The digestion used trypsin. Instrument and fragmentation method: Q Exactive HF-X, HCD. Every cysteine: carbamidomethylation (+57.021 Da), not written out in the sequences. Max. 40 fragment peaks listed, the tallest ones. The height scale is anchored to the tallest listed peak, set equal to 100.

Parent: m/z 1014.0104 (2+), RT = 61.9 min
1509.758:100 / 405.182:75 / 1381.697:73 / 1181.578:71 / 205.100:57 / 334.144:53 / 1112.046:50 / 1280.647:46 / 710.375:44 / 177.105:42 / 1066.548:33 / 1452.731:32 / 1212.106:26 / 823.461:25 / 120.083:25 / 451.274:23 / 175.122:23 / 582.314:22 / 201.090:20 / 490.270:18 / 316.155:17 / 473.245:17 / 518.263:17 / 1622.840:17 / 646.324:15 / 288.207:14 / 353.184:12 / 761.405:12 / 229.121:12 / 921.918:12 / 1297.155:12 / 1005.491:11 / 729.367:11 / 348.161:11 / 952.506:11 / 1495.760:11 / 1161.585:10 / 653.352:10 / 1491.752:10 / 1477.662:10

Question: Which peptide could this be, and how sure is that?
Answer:
* GFEALGATVDNELGAMYLR (confidence 99%)

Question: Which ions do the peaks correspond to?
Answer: y14 at 1509.758, b4 at 405.182, y12 at 1381.697, y10 at 1181.578, b2 at 205.100, b3 at 334.144, y11 at 1280.647, y6 at 710.375, a2 at 177.105, y9 at 1066.548, y13 at 1452.731, y7 at 823.461, imm(F) at 120.083, y3 at 451.274, y1 at 175.122, y4 at 582.314, int. EA at 201.090, a5 at 490.270, int. TVD at 316.155, b5 at 518.263, y15 at 1622.840, b7 at 646.324, y2 at 288.207, parent-17(2+) at 1005.491, b8-18 at 729.367, int. FEA at 348.161, y8 at 952.506, y5 at 653.352, y14-18 at 1491.752

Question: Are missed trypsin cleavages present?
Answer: No.